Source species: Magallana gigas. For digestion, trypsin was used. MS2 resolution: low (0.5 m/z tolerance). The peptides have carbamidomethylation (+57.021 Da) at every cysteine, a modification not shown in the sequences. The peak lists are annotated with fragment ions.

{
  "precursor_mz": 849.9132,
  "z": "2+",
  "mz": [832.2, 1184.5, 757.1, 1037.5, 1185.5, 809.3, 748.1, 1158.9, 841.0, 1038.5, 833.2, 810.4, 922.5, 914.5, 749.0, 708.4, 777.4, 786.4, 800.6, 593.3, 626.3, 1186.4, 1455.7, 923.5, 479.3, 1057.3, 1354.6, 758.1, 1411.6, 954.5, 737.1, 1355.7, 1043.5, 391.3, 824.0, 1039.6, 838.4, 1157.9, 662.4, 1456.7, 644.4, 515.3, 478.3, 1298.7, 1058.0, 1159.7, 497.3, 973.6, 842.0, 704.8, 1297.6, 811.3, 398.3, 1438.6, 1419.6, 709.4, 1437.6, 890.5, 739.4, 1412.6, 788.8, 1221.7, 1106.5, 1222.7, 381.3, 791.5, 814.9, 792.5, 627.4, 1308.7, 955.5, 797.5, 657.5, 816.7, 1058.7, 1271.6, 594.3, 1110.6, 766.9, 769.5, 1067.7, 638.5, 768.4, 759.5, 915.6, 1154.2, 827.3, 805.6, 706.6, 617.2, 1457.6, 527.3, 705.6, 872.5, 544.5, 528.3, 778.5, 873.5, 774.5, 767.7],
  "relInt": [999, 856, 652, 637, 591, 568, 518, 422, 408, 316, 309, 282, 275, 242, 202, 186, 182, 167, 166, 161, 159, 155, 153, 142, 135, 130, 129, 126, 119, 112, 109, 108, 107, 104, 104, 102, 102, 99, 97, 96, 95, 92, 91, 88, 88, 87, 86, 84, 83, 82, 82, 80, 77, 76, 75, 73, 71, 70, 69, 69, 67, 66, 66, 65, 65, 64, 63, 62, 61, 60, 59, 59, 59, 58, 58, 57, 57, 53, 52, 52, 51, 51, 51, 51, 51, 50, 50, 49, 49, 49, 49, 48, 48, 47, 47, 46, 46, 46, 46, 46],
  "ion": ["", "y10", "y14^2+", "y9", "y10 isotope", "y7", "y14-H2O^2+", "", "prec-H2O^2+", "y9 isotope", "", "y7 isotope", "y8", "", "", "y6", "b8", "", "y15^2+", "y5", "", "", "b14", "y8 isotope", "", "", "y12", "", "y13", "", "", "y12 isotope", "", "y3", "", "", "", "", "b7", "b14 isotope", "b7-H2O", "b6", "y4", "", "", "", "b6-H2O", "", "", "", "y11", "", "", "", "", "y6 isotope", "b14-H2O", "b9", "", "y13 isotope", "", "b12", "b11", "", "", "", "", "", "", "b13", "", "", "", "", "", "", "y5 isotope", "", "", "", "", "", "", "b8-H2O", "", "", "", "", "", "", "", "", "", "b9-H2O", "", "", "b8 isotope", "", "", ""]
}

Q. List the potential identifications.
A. VSTGGLFDLTDDSFPK
Posterior probability: 99%

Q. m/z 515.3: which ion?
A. It is b6 at m/z 515.3: the first 6 residues (VSTGGL), charge 1+.

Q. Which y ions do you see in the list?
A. y3, y4, y5, y6, y7, y8, y9, y10, y11, y12, y13, y14 and y15.